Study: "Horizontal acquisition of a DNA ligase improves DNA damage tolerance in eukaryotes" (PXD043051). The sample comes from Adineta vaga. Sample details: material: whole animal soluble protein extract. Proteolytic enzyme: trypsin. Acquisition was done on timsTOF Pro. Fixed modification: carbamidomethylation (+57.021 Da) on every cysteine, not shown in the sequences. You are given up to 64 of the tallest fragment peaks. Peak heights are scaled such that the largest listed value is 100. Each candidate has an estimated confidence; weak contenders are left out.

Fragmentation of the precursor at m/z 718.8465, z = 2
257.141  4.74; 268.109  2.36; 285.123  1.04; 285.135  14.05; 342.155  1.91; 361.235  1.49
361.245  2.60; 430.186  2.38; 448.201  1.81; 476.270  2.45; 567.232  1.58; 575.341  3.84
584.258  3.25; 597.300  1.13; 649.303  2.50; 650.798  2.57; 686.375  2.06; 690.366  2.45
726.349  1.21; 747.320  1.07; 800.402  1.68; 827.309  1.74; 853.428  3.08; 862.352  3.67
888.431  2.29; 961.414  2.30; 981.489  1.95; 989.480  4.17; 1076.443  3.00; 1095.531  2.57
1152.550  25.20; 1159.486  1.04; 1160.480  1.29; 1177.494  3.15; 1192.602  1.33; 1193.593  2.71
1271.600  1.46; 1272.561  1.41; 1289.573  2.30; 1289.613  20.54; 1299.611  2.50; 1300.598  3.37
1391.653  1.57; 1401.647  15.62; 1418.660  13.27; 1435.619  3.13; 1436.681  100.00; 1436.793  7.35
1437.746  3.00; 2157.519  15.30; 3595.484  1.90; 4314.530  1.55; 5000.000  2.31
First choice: FHGNQYDVDTLK
Confidence: near certain, 99%
Formula: C64H93N17O21
Calculated mass: 1435.6732 Da
Matched intensity: 66%
Cleavages seen: 10 of 11
Measured neutral mass: 1435.678 Da
Explained peaks: 1436.68 = precursor, 1152.55 = y(10), 1289.61 = y(11), 285.14 = b(2), 257.14 = a(2), 575.34 = y(5), 862.35 = b(7), 584.26 = b(5), 1177.49 = b(10), 853.43 = y(7), 1076.44 = b(9), 361.25 = y(3), 1095.53 = y(9), 476.27 = y(4), 690.37 = y(6), 961.41 = b(8), 981.49 = y(8), 342.16 = b(3), 567.23 = b(5)-NH3, 1271.60 = y(11)-H2O, 1272.56 = b(11)-H2O, 1160.48 = b(10)-H2O isotope, 747.32 = b(6), 1159.49 = b(10)-H2O